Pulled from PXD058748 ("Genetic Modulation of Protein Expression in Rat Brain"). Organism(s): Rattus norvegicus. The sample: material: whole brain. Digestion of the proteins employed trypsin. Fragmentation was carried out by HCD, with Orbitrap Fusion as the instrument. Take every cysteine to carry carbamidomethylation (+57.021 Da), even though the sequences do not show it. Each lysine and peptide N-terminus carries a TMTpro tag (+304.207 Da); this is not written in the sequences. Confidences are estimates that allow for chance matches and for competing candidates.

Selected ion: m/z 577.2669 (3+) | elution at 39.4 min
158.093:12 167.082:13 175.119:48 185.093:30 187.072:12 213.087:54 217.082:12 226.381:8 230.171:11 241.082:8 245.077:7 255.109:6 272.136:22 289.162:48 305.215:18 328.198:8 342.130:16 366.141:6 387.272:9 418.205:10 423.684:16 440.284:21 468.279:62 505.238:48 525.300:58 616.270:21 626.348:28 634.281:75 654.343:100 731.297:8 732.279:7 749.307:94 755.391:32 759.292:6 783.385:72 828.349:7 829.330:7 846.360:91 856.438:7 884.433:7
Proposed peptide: YGEETPDESENR [99%]
Modifications: only the fixed ones
Molecular formula: C65[13C]7H109N17[15N]2O30
Bonds covered: 11 of 11
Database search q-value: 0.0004
Taxon: Rattus norvegicus
Order not fixed by the main ion series: none
Ion assignments:
y1-NH3	158.093
y1	175.119
PD-CO internal	185.093
GE internal	187.072
PD internal	213.087
ES internal	217.082
DE internal	245.077
y2-NH3	272.136
y2	289.162
intact tag	305.215
PDE internal	342.130
y3	418.205
y7++	423.684
a1	440.284
b1	468.279
y4	505.238
b2	525.300
y5-H2O	616.270
a3	626.348
y5	634.281
b3	654.343
y6-H2O	731.297
y6-NH3	732.279
y6	749.307
a4	755.391
b4	783.385
y7-H2O	828.349
y7-NH3	829.330
y7	846.360
a5	856.438
b5	884.433